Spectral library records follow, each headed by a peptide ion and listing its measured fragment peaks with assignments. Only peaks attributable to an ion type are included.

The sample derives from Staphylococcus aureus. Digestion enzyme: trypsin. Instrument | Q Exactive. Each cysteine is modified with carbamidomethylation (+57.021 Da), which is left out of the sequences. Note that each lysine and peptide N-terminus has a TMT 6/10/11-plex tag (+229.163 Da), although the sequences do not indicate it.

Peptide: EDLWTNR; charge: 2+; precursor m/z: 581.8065
102.055 <0.03>[E immonium]  112.087 <0.18>[R-NH3 immonium]  157.108 <0.02>[y1-H2O]
158.093 <0.13>[y1-NH3]  159.092 <0.36>[W immonium]  175.119 <0.62>[y1]
216.098 <0.06>[TN internal]  230.170 <0.40>[intact tag]  272.135 <0.19>[y2-NH3]
288.134 <0.02>[WT internal]  289.162 <0.08>[y2]  300.171 <0.03>[LW internal]
359.213 <0.17>[b1]  373.183 <0.10>[y3-NH3]  390.210 <0.09>[y3]
415.198 <0.02>[DLW internal]  474.240 <1.00>[b2]  559.262 <0.06>[y4-NH3]
559.330 <0.08>[a3]  576.289 <0.11>[y4]  587.324 <0.72>[b3]
671.364 <0.02>[y5-H2O]  672.346 <0.06>[y5-NH3]  689.371 <0.80>[y5]
745.405 <0.21>[a4]  773.403 <0.38>[b4]  787.374 <0.04>[y6-NH3]
804.400 <0.24>[y6]  846.455 <0.04>[a5]  856.439 <0.12>[b5-H2O]
874.447 <0.14>[b5]
Estimated confidence: 0.99

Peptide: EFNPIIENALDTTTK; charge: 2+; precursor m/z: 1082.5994
120.081 <0.02>[F immonium]  183.149 <0.06>[PI-CO internal]  211.144 <0.07>[PI internal]
215.139 <0.02>[IE-CO internal]  230.170 <0.69>[intact tag]  243.134 <0.03>[IE internal]
262.118 <0.03>[FN internal]  315.129 <0.01>[ENA internal]  324.228 <0.03>[PII internal]
325.187 <0.03>[NPI internal]  331.217 <0.22>[a1]  357.176 <0.01>[IEN internal]
359.212 <0.57>[b1]  376.275 <0.34>[y1]  428.213 <0.02>[IENA internal]
453.270 <0.04>[PIIE internal]  477.323 <0.25>[y2]  478.286 <0.15>[a2]
506.281 <0.41>[b2]  567.314 <0.02>[PIIEN internal]  578.370 <0.18>[y3]
592.329 <0.25>[a3]  602.314 <0.02>[b3-H2O]  603.297 <0.04>[b3-NH3]
620.323 <1.00>[b3]  638.352 <0.03>[PIIENA internal]  661.406 <0.03>[y4-H2O]
679.418 <0.61>[y4]  689.383 <0.04>[a4]  717.376 <0.27>[b4]
776.435 <0.03>[y5-H2O]  802.465 <0.19>[a5]  813.434 <0.05>[b5-NH3]
830.460 <0.42>[b5]  907.529 <0.15>[y6]  915.549 <0.06>[a6]
926.522 <0.02>[b6-NH3]  943.544 <0.22>[b6]  978.566 <0.12>[y7]
1072.586 <0.13>[b7]  1092.609 <0.17>[y8]  1158.631 <0.01>[a8]
1186.630 <0.09>[b8]  1203.639 <0.05>[y9-H2O]  1221.651 <0.21>[y9]
1257.668 <0.09>[b9]  1316.723 <0.02>[y10-H2O]  1334.735 <0.15>[y10]
1370.751 <0.04>[b10]  1447.815 <0.02>[y11]  1468.755 <0.02>[b11-NH3]
1485.780 <0.06>[b11]  1526.865 <0.02>[y12-H2O]  1544.872 <0.15>[y12]
1658.914 <0.03>[y13]
Estimated confidence: 0.99

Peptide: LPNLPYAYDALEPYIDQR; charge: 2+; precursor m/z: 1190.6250
112.087 <0.02>[R-NH3 immonium]  136.076 <0.03>[Y immonium]  157.108 <0.02>[y1-H2O]
175.119 <0.12>[y1]  184.108 <0.02>[PN-CO internal]  212.103 <0.28>[PN internal]
230.170 <0.85>[intact tag]  233.128 <0.07>[PY-CO internal]  244.093 <0.01>[DQ internal]
261.123 <0.09>[PY internal]  285.167 <0.04>[y2-H2O]  286.151 <0.09>[y2-NH3]
303.177 <1.00>[y2]  315.259 <0.49>[a1]  325.187 <0.10>[PNL internal]
332.160 <0.06>[PYA internal]  343.254 <0.80>[b1]  350.135 <0.02>[AYD internal]
374.207 <0.03>[LPY internal]  401.179 <0.03>[y3-NH3]  418.205 <0.04>[y3]
440.307 <0.03>[b2]  489.235 <0.04>[PYID internal]  495.224 <0.03>[PYAY internal]
514.262 <0.01>[y4-NH3]  526.355 <0.06>[a3]  531.289 <0.02>[y4]
554.350 <0.32>[b3]  585.303 <0.02>[PNLPY internal]  610.250 <0.07>[PYAYD internal]
617.293 <0.01>[PYIDQ internal]  639.439 <0.33>[a4]  656.341 <0.03>[PNLPYA internal]
667.434 <0.32>[b4]  681.288 <0.03>[PYAYDA internal]  764.486 <0.01>[b5]
774.378 <0.07>[y6-NH3]  791.404 <0.50>[y6]  899.556 <0.03>[a6]
902.434 <0.01>[y7-H2O]  920.448 <0.07>[y7]  927.551 <0.06>[b6]
970.591 <0.02>[a7]  998.587 <0.06>[b7]  1033.531 <0.06>[y8]
1104.569 <0.39>[y9]  1161.650 <0.02>[b8]  1202.568 <0.01>[y10-NH3]
1219.596 <0.09>[y10]  1276.678 <0.08>[b9]  1347.716 <0.04>[b10]
1382.659 <0.09>[y11]  1453.696 <0.08>[y12]  1460.799 <0.03>[b11]
1589.843 <0.07>[b12]  1616.761 <0.05>[y13]  1695.803 <0.01>[y14-H2O]
1713.812 <0.39>[y14]  1826.898 <0.04>[y15]  1940.943 <0.02>[y16]
2020.966 <0.02>[y17-NH3]  2037.991 <0.29>[y17]  2078.066 <0.02>[b16]
Estimated confidence: 0.99

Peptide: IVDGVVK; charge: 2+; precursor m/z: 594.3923
230.170 <1.00>[intact tag]  272.124 <0.03>[VDG internal]  315.259 <0.30>[a1]
343.254 <0.44>[b1]  359.249 <0.01>[y1-NH3]  371.193 <0.03>[VDGV internal]
376.276 <0.43>[y1]  414.327 <0.03>[a2]  442.323 <0.16>[b2]
475.344 <0.24>[y2]  557.350 <0.50>[b3]  574.413 <0.03>[y3]
614.371 <0.13>[b4]  631.434 <0.57>[y4]  685.445 <0.10>[a5]
713.440 <0.26>[b5]  728.450 <0.01>[y5-H2O]  746.461 <0.22>[y5]
784.513 <0.03>[a6]  812.508 <0.16>[b6]  827.517 <0.01>[y6-H2O]
845.530 <0.35>[y6]
Estimated confidence: 0.99

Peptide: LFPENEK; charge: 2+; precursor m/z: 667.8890
102.055 <0.02>[E immonium]  120.081 <0.07>[F immonium]  199.108 <0.02>[PE-CO internal]
217.133 <0.02>[FP-CO internal]  227.102 <0.03>[PE internal]  230.170 <1.00>[intact tag]
244.093 <0.01>[EN internal]  245.128 <0.01>[FP internal]  315.259 <0.36>[a1]
341.145 <0.03>[PEN internal]  343.254 <0.81>[b1]  376.275 <0.28>[y1]
462.327 <0.19>[a2]  470.187 <0.03>[PENE internal]  490.322 <0.57>[b2]
496.766 <0.03>[y6++]  505.318 <0.12>[y2]  602.334 <0.03>[y3-NH3]
619.361 <0.22>[y3]  688.421 <0.03>[a4]  716.417 <0.07>[b4]
730.390 <0.03>[y4-H2O]  748.403 <0.10>[y4]  802.469 <0.02>[a5]
827.445 <0.03>[y5-H2O]  830.460 <0.05>[b5]  845.455 <0.99>[y5]
931.509 <0.02>[a6]  959.501 <0.07>[b6]  974.513 <0.02>[y6-H2O]
975.493 <0.02>[y6-NH3]  992.524 <0.41>[y6]
Estimated confidence: 0.99

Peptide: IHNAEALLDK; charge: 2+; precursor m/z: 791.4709
102.055 <0.03>[E immonium]  110.071 <0.76>[H immonium]  186.087 <0.02>[NA internal]
230.170 <1.00>[intact tag]  252.109 <0.11>[HN internal]  315.259 <0.34>[a1]
323.146 <0.03>[HNA internal]  343.254 <0.51>[b1]  376.275 <0.72>[y1]
386.166 <0.03>[NAEA internal]  452.189 <0.06>[HNAE internal]  452.318 <0.08>[a2]
480.313 <0.23>[b2]  491.302 <0.16>[y2]  566.360 <0.05>[a3]
594.356 <0.20>[b3]  604.386 <0.20>[y3]  637.397 <0.04>[a4]
665.392 <0.14>[b4]  717.470 <0.16>[y4]  766.440 <0.05>[a5]
782.468 <0.04>[precursor-H2O++]  788.507 <0.21>[y5]  794.434 <0.22>[b5]
837.479 <0.03>[a6]  865.472 <0.20>[b6]  899.538 <0.02>[y6-H2O]
917.549 <0.14>[y6]  950.562 <0.03>[a7]  978.556 <0.17>[b7]
988.587 <0.21>[y7]  1085.603 <0.04>[y8-NH3]  1091.640 <0.09>[b8]
1102.630 <0.24>[y8]  1189.637 <0.02>[b9-NH3]  1206.667 <0.22>[b9]
1222.659 <0.03>[y9-NH3]  1239.689 <0.33>[y9]
Estimated confidence: 0.99